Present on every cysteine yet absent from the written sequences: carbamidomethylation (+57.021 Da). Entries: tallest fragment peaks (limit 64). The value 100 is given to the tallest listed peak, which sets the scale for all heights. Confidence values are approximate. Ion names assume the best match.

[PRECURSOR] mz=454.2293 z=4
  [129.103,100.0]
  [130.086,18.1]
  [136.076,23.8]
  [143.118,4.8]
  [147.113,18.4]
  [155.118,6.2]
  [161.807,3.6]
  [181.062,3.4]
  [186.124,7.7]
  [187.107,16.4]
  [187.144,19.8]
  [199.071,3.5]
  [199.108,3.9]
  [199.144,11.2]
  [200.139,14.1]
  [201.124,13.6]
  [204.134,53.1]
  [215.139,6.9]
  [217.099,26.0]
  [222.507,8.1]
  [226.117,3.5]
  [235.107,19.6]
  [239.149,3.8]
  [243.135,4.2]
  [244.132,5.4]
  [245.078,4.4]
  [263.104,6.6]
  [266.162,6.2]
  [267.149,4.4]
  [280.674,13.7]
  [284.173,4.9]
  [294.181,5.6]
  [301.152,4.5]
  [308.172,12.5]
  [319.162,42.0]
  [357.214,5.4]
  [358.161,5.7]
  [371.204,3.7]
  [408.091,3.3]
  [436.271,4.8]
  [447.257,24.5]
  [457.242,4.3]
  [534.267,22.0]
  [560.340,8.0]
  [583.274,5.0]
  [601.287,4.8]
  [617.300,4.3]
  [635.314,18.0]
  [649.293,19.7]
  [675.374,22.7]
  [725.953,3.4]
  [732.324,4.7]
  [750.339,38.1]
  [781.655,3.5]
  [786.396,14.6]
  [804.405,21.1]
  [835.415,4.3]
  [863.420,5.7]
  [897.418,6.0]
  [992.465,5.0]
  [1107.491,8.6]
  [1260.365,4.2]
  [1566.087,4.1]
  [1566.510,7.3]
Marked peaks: 147.113 -> y1; 204.134 -> y2; 319.162 -> y3; 447.257 -> y4; 560.340 -> y5; 280.674 -> y5++; 675.374 -> y6; 804.405 -> y7; 263.104 -> b2; 897.418 -> b7; 129.103 -> y1-H2O; 130.086 -> y1-NH3; 186.124 -> y2-H2O; 187.107 -> y2-NH3; 301.152 -> y3-H2O; 786.396 -> y7-H2O; 235.107 -> a2; 357.214 -> int(DLK); 358.161 -> int(LED); 371.204 -> int(DVR); 534.267 -> int(DVRY); 136.076 -> Imm-Y
Rank 1: FDVRYDTLEDLKN[+0.9840]GK (0.99)
Chemical formula: C80H124N20O28 | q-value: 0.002 | Stretches of unproven order: F1-D2, V3-T7

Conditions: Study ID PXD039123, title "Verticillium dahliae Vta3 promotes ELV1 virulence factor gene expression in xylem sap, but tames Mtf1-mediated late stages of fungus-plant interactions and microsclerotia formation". Derived from Verticillium dahliae JR2. The protein sample was treated with trypsin for digestion. The mass spectrometer used for acquisition was Q Exactive HF. Charge deconvolution was applied to those fragments whose charge was readable.